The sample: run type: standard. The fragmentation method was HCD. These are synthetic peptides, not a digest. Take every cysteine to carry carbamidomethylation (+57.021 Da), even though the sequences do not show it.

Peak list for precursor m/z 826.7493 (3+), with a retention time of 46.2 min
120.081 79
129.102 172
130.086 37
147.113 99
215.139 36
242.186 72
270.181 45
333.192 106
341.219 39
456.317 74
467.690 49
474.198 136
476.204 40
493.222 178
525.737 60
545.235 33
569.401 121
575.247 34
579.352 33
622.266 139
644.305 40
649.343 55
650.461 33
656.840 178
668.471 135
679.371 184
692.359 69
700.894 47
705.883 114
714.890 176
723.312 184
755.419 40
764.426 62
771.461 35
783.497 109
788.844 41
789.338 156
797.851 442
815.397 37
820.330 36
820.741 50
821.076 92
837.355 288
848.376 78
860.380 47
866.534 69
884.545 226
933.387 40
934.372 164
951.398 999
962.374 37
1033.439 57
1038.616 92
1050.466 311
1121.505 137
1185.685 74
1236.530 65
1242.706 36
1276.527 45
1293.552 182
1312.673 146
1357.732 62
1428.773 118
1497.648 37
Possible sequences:
#1 LKLTIVDTPGFGDAVNNTECWK: 99%
Mods: only the fixed ones; Chemical formula: C110H172N28O35S; Monoisotopic mass: 2477.2261 Da; Precursor mass error: +0.0 ppm; Bond coverage: 19 of 21; Neutral mass: 2477.226 Da; Stretches of unproven order: L1-K2, L3-T4
Annotation:
- F immonium, 120.081
- y1-H2O, 129.102
- y1-NH3, 130.086
- y1, 147.113
- internal-LT, 215.139
- b2, 242.186
- y2, 333.192
- b4, 456.317
- y7-NH3++, 467.690
- internal-PGFGD, 474.198
- y7++, 476.204
- y3, 493.222
- y8++, 525.737
- internal-PGFGDA, 545.235
- b5, 569.401
- y4, 622.266
- b6-H2O, 650.461
- b6, 668.471
- b13++, 679.371
- b14-H2O++, 705.883
- b14++, 714.890
- y5, 723.312
- b15-H2O++, 755.419
- b15++, 764.426
- b7, 783.497
- y14-H2O++, 788.844
- y14-NH3++, 789.338
- y14++, 797.851
- y6-NH3, 820.330
- precursor-H2O+++, 820.741
- precursor-NH3+++, 821.076
- y6, 837.355
- y15++, 848.376
- b8-H2O, 866.534
- b8, 884.545
- y7-H2O, 933.387
- y7-NH3, 934.372
- y7, 951.398
- y8-NH3, 1033.439
- b10, 1038.616
- y8, 1050.466
- y9, 1121.505
- b11, 1185.685
- y10, 1236.530
- b12, 1242.706
- y11-NH3, 1276.527
- y11, 1293.552
- b13, 1357.732
- b14, 1428.773
- y13, 1497.648